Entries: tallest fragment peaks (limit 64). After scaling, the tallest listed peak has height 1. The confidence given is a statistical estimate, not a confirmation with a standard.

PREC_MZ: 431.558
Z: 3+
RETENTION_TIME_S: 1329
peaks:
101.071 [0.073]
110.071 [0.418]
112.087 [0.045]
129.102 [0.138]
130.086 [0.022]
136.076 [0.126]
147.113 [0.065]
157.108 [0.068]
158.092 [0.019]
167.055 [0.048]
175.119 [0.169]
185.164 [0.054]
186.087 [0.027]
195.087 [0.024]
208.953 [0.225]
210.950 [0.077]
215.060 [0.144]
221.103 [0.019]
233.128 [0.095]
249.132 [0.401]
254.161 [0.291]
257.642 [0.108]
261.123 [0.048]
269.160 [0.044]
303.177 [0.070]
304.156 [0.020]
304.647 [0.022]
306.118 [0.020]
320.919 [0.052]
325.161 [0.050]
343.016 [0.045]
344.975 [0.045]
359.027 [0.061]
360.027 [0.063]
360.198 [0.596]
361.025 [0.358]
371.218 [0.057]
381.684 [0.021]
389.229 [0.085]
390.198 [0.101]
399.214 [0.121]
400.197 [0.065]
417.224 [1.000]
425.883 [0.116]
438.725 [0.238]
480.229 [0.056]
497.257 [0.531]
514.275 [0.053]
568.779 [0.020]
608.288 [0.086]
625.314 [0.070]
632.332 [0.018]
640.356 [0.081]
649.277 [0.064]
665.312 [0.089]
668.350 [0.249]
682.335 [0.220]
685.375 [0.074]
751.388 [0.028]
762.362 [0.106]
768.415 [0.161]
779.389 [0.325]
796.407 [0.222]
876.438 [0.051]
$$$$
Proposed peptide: RPYPPGQHGQR
Confidence in the match: 0.99
Modified residues: none | Formula: C56H85N21O15 | Calculated monoisotopic mass: 1291.6534 Da | Bonds covered: 10 of 10 | Precursor neutral mass: 1291.652 Da
Labelled peaks: 175.12 (y1); 303.18 (y2); 360.20 (y3); 497.26 (y4); 249.13 (y4++); 625.31 (y5); 682.34 (y6); 779.39 (y7); 390.20 (y7++); 876.44 (y8); 438.73 (y8++); 568.78 (y10++); 254.16 (b2); 417.22 (b3); 514.28 (b4); 257.64 (b4++); 668.35 (b6); 796.41 (b7); 157.11 (y1-H2O); 158.09 (y1-NH3); 480.23 (y4-NH3); 608.29 (y5-NH3); 304.65 (y5-NH3++); 665.31 (y6-NH3); 762.36 (y7-NH3); 381.68 (y7-NH3++); 399.21 (b3-H2O); 400.20 (b3-NH3); 389.23 (a3); 640.36 (a6); 768.42 (a7); 425.88 (precursor-NH3+++); 186.09 (GQ internal); 195.09 (HG internal); 233.13 (PY-CO internal); 261.12 (PY internal); 101.07 (Q immonium); 110.07 (H immonium); 112.09 (R-NH3 immonium); 136.08 (Y immonium)

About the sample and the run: Metaproteogenomic study of filamentous chemosynthetic microbial biofilms at a shallow-water CO2/H2S gas vent, comparing a young biofilm (grown 4 days on glass slides) with an established filament community on rocks. One sample of each stage was analysed by label-free metaproteomics, with metagenomes used for protein identification. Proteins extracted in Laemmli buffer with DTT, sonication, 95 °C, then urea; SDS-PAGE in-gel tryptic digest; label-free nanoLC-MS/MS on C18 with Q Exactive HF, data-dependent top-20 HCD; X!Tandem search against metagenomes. Sample conditions: organism: microbial mat metagenome (Epsilon- and Gammaproteobacteria); material: filamentous microbial biofilm; setting: shallow-water marine gas vent, about 3 m depth; extract: total protein, Laemmli buffer and urea, in-gel trypsin digest; method: label-free nanoLC-MS/MS, C18, Q Exactive HF, data-dependent acquisition. The protease here was trypsin.